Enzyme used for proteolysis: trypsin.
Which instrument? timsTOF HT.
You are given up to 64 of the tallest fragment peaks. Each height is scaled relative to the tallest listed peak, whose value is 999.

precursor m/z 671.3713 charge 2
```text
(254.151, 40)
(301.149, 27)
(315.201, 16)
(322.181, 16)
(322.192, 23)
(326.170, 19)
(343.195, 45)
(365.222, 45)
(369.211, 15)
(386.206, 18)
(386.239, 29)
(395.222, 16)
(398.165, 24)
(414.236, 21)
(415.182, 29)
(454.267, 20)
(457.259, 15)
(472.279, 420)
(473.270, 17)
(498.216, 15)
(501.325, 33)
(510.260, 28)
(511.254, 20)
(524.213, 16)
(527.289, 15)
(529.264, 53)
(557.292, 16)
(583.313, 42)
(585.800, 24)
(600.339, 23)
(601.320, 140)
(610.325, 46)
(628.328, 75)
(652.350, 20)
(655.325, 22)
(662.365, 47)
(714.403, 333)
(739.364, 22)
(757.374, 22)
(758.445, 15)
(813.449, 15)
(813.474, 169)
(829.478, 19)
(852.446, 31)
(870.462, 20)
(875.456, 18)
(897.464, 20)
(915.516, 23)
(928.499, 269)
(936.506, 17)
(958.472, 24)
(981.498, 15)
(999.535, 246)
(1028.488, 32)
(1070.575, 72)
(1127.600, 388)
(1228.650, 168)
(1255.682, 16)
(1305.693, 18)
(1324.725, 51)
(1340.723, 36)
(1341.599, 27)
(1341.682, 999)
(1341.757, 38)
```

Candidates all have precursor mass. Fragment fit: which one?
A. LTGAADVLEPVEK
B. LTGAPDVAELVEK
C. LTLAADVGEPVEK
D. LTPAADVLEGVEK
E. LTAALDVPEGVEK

A, that is, LTGAADVLEPVEK.

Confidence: almost certain
Identified fragments: y4 at 472.279, y11 at 1127.600, y6 at 714.403, y8 at 928.499, y9 at 999.535, y7 at 813.474, y12 at 1228.650, y5 at 601.320, b7 at 628.328, y10 at 1070.575, b6 at 529.264, prec-H2O++ at 662.365, b7-H2O at 610.325, b4 at 343.195, y5-H2O at 583.313, b3-H2O at 254.151, b9-H2O at 852.446, a5 at 386.239, internal TGAA at 301.149, a7 at 600.339, b5 at 414.236, b6-H2O at 511.254, b9 at 870.462, y4-H2O at 454.267, internal EPV at 326.170, a4 at 315.201